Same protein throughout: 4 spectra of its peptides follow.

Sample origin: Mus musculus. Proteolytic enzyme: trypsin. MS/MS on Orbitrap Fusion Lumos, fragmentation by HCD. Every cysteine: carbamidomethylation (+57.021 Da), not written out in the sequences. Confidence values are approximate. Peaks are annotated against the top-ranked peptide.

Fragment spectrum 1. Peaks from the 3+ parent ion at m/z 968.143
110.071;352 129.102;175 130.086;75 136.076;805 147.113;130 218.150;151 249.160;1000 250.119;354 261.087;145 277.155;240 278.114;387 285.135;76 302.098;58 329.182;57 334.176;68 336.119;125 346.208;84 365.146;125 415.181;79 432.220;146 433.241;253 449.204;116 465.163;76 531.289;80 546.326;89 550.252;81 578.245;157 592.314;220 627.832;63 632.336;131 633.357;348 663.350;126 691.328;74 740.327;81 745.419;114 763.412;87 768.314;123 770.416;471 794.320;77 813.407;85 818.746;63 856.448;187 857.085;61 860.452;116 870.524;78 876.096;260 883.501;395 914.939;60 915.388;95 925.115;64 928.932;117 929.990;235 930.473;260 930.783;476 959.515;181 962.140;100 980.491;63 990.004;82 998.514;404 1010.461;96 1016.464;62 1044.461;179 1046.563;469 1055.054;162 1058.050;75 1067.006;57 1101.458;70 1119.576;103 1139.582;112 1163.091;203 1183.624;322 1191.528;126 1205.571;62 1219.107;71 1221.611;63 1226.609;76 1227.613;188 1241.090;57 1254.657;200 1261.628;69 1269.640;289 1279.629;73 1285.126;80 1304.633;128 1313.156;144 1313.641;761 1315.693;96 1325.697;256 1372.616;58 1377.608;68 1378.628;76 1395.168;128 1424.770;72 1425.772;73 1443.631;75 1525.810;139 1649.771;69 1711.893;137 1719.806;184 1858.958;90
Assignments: 110.071 immonium H, 129.102 y1-H2O, 130.086 y1-NH3, 136.076 immonium Y, 147.113 y1, 218.150 y2, 249.160 a2, 277.155 b2, 285.135 internal-HF, 302.098 internal-GDE, 329.182 y3-NH3, 334.176 b3, 336.119 internal-YGD, 346.208 y3, 433.241 y4, 449.204 b4, 465.163 internal-YGDE, 546.326 y5, 550.252 a5, 578.245 b5, 592.314 y10++, 627.832 y11++, 633.357 y6, 663.350 y12++, 763.412 y14++, 770.416 y7, 794.320 b7, 856.448 y15++, 857.085 y22+++, 876.096 y23+++, 883.501 y8, 928.932 b16++, 929.990 y16++, 962.140 precursor-H2O+++, 990.004 y17-NH3++, 998.514 y17++, 1010.461 b17++, 1016.464 a9, 1044.461 b9, 1046.563 y9, 1055.054 y18++, 1067.006 b18++, 1119.576 y19++, 1163.091 y20++, 1183.624 y10, 1191.528 b10, 1219.107 y21-NH3++, 1227.613 y21++, 1254.657 y11, 1285.126 y22++, 1304.633 y23-H2O++, 1313.641 y23++, 1325.697 y12, 1377.608 b11, 1395.168 y24++, 1424.770 y13, 1425.772 y13 iso1, 1525.810 y14, 1711.893 y15, 1719.806 b15, 1858.958 y16
Likeliest peptide: LYGDESELHFWTVAAHYLHSLSQAK
Certainty: 99%

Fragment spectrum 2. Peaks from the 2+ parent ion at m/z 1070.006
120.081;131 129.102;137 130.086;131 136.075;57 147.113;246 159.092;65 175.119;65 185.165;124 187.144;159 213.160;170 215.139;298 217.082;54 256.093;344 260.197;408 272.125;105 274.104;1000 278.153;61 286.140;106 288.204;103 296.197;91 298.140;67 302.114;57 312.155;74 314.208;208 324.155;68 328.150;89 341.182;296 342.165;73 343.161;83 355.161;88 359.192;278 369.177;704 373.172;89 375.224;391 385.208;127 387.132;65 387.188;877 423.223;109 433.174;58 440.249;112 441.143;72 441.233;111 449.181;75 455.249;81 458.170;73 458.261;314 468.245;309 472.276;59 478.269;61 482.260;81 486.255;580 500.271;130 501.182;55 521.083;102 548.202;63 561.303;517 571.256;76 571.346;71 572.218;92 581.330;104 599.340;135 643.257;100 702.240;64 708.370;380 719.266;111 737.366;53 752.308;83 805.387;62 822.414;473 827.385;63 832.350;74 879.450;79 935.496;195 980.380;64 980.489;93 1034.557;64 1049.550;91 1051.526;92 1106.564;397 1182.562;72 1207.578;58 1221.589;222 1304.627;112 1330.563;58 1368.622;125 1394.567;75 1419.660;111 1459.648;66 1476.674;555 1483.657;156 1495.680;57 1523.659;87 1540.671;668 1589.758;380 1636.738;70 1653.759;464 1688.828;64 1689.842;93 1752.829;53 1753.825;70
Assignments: 120.081 immonium F, 129.102 y1-H2O, 130.086 y1-NH3, 147.113 y1, 159.092 immonium W, 185.165 internal-LV-CO, 187.144 internal-TL-CO, 213.160 internal-LV, 215.139 internal-TL, 217.082 internal-DT, 256.093 b3-H2O, 260.197 y2, 274.104 b3, 286.140 internal-LGD, 296.197 internal-TLV-H2O, 302.114 internal-WD, 314.208 internal-TLV, 359.192 a4, 369.177 b4-H2O, 375.224 y3, 385.208 internal-VLGD, 387.188 b4, 433.174 internal-LGDM[Oxidation], 449.181 internal-FWD, 458.261 a5, 468.245 b5-H2O, 486.255 b5, 561.303 y4, 571.346 a6, 581.330 b6-H2O, 599.340 b6, 708.370 y5, 805.387 y6-NH3, 822.414 y6, 827.385 y14++, 935.496 y7, 1049.550 y8, 1106.564 y9, 1221.589 y10, 1304.627 y11-CH4SO, 1368.622 y11, 1419.660 y12-CH4SO, 1476.674 y13-CH4SO, 1483.657 y12, 1523.659 y13-NH3, 1540.671 y13, 1589.758 y14-CH4SO, 1636.738 y14-NH3, 1653.759 y14, 1688.828 y15-CH4SO, 1689.842 y15-CH4SO iso1, 1752.829 y15, 1753.825 y15 iso1
Likeliest peptide: GDTLVLGDM[Oxidation]DGNLNFWDLK
Certainty: 99%

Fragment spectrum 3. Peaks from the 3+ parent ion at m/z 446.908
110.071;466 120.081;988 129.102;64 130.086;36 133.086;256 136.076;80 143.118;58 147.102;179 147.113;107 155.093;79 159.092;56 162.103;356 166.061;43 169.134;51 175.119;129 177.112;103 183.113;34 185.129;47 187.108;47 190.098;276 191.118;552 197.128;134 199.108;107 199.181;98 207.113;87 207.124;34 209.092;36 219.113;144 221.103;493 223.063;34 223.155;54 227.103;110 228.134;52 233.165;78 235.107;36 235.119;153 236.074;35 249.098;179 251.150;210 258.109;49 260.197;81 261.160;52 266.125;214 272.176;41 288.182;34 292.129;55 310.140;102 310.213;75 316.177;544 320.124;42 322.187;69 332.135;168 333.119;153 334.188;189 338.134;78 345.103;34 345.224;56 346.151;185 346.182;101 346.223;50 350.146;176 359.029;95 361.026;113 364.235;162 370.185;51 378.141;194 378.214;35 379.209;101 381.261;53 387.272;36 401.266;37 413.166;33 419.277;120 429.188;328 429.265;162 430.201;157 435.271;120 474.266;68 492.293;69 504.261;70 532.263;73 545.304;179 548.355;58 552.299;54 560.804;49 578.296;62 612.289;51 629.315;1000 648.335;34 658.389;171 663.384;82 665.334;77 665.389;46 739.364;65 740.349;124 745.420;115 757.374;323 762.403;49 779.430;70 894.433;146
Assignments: 110.071 immonium H, 120.081 immonium F, 159.092 immonium W, 175.119 y1, 191.118 a2, 219.113 b2, 346.182 y3, 364.235 internal-LLH, 379.209 internal-LHQ, 492.293 internal-LLHQ, 504.261 y8++, 532.263 y4, 560.804 y9++, 612.289 y5-NH3, 629.315 y5, 740.349 y6-NH3, 757.374 y6, 894.433 y7
Likeliest peptide: AFLLHQPWNGR
Certainty: 99%

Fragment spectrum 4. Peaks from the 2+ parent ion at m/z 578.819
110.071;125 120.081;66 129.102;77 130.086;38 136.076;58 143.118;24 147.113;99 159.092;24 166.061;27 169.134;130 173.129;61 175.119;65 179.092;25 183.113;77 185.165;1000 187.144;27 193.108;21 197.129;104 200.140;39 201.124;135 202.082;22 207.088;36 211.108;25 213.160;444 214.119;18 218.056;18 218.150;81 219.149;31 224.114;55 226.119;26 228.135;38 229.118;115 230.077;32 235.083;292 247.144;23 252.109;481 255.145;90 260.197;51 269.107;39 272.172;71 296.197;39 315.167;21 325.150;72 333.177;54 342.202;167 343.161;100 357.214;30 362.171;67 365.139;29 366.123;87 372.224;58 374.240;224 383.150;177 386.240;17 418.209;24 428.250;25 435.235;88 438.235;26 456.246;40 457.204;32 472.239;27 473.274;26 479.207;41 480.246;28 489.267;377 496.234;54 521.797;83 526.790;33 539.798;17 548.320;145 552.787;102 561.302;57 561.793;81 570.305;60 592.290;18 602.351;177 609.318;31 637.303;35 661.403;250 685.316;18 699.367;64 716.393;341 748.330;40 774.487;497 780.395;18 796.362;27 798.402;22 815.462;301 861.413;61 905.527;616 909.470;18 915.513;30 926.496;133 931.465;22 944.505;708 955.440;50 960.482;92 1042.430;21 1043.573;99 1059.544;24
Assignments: 110.071 immonium H, 136.076 immonium Y, 175.119 y1, 224.114 a2, 235.083 b2-NH3, 252.109 b2, 255.145 y2-NH3, 272.172 y2, 365.139 b3-H2O, 366.123 b3-NH3, 383.150 b3, 418.209 y3-NH3, 435.235 y3, 479.207 b4-NH3, 496.234 b4, 521.797 y8++, 548.320 y4, 570.305 precursor-NH3++, 592.290 b5-NH3, 609.318 b5, 661.403 y5, 774.487 y6, 905.527 y7
Likeliest peptide: NHMLLLYPR
Certainty: 99%

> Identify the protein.
WD repeat-containing protein 11 (Wdr11, Q8K1X1).

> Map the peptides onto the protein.
NHMLLLYPR (258-266), GDTLVLGDMDGNLNFWDLK (719-737), AFLLHQPWNGR (856-866), LYGDESELHFWTVAAHYLHSLSQAK (918-942).

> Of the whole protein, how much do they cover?
5% (64 of 1223 residues).